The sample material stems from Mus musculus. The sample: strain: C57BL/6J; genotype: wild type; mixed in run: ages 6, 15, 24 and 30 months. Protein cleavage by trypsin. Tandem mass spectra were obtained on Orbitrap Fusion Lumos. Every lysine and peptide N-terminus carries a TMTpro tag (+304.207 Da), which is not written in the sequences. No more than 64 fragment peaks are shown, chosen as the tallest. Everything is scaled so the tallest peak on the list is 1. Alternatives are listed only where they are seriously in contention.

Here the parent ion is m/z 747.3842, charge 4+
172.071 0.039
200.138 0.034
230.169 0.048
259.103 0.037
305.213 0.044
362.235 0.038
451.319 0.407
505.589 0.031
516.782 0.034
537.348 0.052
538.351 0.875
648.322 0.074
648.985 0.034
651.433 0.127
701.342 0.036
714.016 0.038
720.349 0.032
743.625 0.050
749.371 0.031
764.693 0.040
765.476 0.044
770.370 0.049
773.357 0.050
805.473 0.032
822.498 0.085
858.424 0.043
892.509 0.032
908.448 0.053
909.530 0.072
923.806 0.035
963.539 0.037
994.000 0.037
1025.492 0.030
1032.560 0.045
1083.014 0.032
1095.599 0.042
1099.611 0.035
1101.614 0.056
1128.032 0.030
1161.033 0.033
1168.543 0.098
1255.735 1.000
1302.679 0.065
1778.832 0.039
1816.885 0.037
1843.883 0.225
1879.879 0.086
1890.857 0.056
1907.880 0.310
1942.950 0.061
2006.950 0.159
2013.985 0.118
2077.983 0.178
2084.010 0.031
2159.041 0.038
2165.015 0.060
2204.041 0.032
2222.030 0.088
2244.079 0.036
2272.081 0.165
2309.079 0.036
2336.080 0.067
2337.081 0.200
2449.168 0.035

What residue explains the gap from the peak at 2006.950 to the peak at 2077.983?
The peaks are 71.033 apart, matching alanine (A) with residue mass 71.037.

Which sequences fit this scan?
RQAQQDRDEM(ox)AEEVASGNLSK
Probability: 99%

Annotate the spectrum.
538.351: y2 | 451.319: y1 | 1907.880: b13 | 1843.883: b13-CH4SO | 2077.983: b15 | 2272.081: b18-CH4SO | 2006.950: b14 | 651.433: y3 | 2013.985: b15-CH4SO | 1168.543: b18^2 | 2222.030: b17 | 1879.879: a13 | 822.498: y5 | 909.530: y6 | 2336.080: b18 | 1302.679: b8 | 1942.950: b14-CH4SO | 2165.015: b16 | 1890.857: b13-NH3 | 765.476: y4 | 305.213: tag ion | 172.071: int. GN | 1778.832: b12 | 259.103: int. SGN | 963.539: y7-NH3 | 2309.079: y18-H2O | 2449.168: b19 | 2204.041: b17-H2O | 1083.014: b16^2 | 892.509: y6-NH3 | 805.473: y5-NH3

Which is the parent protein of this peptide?
Myosin-14 (Myh14, Q6URW6), residues 1725 to 1745.

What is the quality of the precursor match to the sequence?
The m/z calculates to 747.3841, so the error is +0.2 ppm.